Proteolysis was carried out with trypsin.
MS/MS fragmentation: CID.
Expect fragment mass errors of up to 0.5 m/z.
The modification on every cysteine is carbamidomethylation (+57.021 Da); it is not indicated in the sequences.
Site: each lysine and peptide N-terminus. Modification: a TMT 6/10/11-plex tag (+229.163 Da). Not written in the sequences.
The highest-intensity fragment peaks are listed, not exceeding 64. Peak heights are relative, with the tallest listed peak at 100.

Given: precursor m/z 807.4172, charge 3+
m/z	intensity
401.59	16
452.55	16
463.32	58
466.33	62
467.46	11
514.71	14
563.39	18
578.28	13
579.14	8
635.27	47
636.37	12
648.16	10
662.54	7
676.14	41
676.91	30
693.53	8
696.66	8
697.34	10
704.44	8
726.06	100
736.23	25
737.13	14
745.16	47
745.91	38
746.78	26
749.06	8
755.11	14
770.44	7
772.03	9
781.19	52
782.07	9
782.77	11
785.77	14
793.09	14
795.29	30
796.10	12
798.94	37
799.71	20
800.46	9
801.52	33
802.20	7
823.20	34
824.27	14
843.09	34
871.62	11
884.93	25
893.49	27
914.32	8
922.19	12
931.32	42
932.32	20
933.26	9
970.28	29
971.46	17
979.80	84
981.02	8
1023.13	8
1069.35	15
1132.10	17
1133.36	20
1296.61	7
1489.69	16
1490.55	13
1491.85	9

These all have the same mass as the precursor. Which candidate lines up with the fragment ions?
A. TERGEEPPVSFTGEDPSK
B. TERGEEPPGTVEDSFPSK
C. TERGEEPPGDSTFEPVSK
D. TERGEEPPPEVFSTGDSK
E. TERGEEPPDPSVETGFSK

TERGEEPPPEVFSTGDSK, choice D. Compare the matched b and y ions: 14 for A, 14 for B, 14 for C, 26 for D and 14 for E.

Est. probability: 99%
Fragment ions:
mz,ion
401.59,b5²⁺
463.32,y2
466.33,b6²⁺
514.71,b7²⁺
563.39,b8²⁺
578.28,y3
635.27,y4
636.37,y4+i
648.16,y10²⁺
676.14,b10²⁺
696.66,y11²⁺
726.06,b11²⁺
736.23,y5
737.13,y5+i
745.16,y12²⁺
801.52,parent-H2O³⁺
802.20,b5
823.20,y6
824.27,y6+i
843.09,b13²⁺
893.49,b14²⁺
914.32,b6-NH3
922.19,b15²⁺
931.32,b6
932.32,b6+i
970.28,y7
971.46,y7+i
979.80,b16²⁺
1023.13,b17²⁺
1069.35,y8
1489.69,y12
1490.55,y12+i